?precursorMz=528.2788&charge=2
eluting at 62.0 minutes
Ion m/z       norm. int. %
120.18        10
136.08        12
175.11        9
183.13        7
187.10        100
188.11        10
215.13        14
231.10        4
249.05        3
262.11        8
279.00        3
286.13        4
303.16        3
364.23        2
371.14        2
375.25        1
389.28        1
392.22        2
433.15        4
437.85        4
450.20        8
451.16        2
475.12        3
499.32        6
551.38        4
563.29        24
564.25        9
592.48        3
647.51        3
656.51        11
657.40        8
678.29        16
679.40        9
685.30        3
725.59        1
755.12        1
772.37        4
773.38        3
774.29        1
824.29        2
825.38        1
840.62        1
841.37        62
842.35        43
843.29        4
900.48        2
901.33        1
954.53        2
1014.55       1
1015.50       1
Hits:
* TIYDIFQR - 0.85
* TIYDLFQR - 0.15
Formula: C49H74N12O14
Mass error: -1.6 ppm
Measured neutral mass: 1054.543 Da
Order not shown by the fragments: T1-I2
Peak labels, assuming the first: imm. F at 120.18, imm. Y at 136.08, y1 at 175.11, a2 at 187.10, b2 at 215.13, y2-NH3 at 286.13, y2 at 303.16, y3-NH3 at 433.15, y3 at 450.20, y3 M+1 at 451.16, b4-H2O at 475.12, y4 at 563.29, y4 M+1 at 564.25, y5 at 678.29, y5 M+1 at 679.40, y6-NH3 at 824.29, y6-NH3 M+1 at 825.38, y6 at 841.37, y6 M+1 at 842.35

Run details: The sample originates from Xenopus laevis. Sample conditions: material: egg extract; extract: biotinylated H3.3 N-terminal tail peptide pull-down, streptavidin beads. Proteolysis was carried out with trypsin. Spectra from Orbitrap Fusion, fragmentation method HCD. Fragment m/z values are accurate only to about 0.5.